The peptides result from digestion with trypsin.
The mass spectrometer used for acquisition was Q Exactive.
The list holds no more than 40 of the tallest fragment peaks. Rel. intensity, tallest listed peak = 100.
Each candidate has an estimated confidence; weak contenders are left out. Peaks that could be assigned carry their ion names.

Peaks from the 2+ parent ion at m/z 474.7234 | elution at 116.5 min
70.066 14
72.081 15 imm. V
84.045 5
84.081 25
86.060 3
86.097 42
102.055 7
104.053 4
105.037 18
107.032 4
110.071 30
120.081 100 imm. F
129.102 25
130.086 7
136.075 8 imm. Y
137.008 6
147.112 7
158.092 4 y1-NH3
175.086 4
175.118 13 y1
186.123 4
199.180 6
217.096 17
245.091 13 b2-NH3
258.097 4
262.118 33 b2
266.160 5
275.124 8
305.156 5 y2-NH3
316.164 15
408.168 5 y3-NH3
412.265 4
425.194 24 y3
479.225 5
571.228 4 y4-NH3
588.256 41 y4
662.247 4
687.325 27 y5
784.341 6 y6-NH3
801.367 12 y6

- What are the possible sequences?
  * FNVYCFR, secure

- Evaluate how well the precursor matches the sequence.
  By calculation the m/z is 474.7235, which means an error of -0.1 ppm.

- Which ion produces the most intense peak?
  m/z 120.081, ion imm. F, the immonium ion of phenylalanine.

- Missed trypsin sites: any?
  It has none.